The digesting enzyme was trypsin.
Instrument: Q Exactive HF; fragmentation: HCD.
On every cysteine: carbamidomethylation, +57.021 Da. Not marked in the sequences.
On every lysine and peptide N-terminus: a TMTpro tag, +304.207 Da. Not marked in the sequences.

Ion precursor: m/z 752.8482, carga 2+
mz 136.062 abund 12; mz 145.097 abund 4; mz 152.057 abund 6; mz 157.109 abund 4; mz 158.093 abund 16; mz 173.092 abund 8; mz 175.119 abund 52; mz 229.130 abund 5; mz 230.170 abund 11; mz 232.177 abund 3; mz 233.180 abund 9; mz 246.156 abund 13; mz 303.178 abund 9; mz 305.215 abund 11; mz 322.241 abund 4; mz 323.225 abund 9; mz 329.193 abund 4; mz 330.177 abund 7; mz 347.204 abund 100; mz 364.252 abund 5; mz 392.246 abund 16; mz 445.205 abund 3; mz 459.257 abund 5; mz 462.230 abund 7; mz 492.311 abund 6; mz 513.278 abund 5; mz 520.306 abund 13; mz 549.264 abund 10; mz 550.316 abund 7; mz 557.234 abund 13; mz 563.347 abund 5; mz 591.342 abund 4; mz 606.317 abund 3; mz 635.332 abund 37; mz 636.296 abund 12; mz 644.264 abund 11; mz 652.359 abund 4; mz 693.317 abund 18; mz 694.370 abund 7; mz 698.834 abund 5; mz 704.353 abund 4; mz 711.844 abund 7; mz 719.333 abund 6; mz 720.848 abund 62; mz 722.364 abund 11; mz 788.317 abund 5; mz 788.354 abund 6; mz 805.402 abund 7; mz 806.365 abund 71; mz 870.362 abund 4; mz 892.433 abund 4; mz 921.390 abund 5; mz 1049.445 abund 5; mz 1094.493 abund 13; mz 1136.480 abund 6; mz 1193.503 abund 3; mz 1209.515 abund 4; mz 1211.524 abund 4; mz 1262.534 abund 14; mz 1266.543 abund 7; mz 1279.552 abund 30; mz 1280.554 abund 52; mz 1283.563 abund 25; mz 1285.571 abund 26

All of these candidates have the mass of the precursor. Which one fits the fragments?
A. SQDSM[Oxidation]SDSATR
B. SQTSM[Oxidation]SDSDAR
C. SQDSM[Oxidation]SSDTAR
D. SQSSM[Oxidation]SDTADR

Best fit: C

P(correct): 99%
Identified fragments:
175.119  y1+
246.156  y2+
347.204  y3+
462.230  y4+
549.264  y5+
636.296  y6+
870.362  y8+
557.234  y10++
392.246  b1+
520.306  b2+
635.332  b3+
722.364  b4+
157.109  y1-H2O+
158.093  y1-NH3+
229.130  y2-NH3+
329.193  y3-H2O+
330.177  y3-NH3+
445.205  y4-NH3+
719.333  y7-CH4SO+
806.365  y8-CH4SO+
921.390  y9-CH4SO+
1049.445  y10-CH4SO+
704.353  b4-H2O+
805.402  b5-CH4SO+
892.433  b6-CH4SO+
1094.493  b8-CH4SO+
364.252  a1+
492.311  a2+
694.370  a4+
720.848  parent-CH4SO++
305.215  cleaved tag